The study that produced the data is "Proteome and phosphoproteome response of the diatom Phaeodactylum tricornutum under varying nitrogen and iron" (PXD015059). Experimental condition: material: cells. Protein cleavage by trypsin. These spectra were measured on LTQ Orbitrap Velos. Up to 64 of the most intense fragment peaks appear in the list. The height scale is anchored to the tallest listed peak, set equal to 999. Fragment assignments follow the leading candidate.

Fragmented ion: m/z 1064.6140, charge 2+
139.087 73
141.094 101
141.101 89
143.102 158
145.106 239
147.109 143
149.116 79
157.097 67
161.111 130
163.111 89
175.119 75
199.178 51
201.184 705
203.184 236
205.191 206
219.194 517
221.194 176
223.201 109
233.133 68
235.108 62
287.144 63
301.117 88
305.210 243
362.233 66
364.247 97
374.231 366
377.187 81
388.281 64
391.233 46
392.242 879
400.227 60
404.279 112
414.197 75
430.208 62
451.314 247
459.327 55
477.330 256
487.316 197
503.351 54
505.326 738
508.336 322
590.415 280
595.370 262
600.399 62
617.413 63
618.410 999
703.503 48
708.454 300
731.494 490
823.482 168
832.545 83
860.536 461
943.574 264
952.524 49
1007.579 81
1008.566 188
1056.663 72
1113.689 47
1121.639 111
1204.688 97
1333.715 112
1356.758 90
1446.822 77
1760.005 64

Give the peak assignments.
451.314 is y1+ +K(itraq8) | 508.336 is y2+ +G | 595.370 is y3+ +S | 708.454 is y4+ +L | 823.482 is y5+ +D | 1008.566 is y7+ +GQ | 1121.639 is y8+ +L | 392.242 is b1+ +(itraq8)-S | 505.326 is b2+ +L | 618.410 is b3+ +L | 731.494 is b4+ +L | 860.536 is b5+ +E | 1007.579 is b6+ +M(ox) | 1333.715 is y10-CH4SO+ | 487.316 is b2-H2O+ | 600.399 is b3-H2O+ | 943.574 is b6-CH4SO+ | 1056.663 is b7-CH4SO+ | 1356.758 is b10-CH4SO+ | 364.247 is a1+ | 477.330 is a2+ | 590.415 is a3+ | 703.503 is a4+ | 832.545 is a5+ | 414.197 is int(LGQD) | 305.210 is cleaved tag

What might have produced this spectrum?
(itraq8)-SLLLEM(ox)LGQDLSGK(itraq8)
Match probability: 99%

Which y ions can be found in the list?
y1, y2, y3, y4, y5, y7 and y8.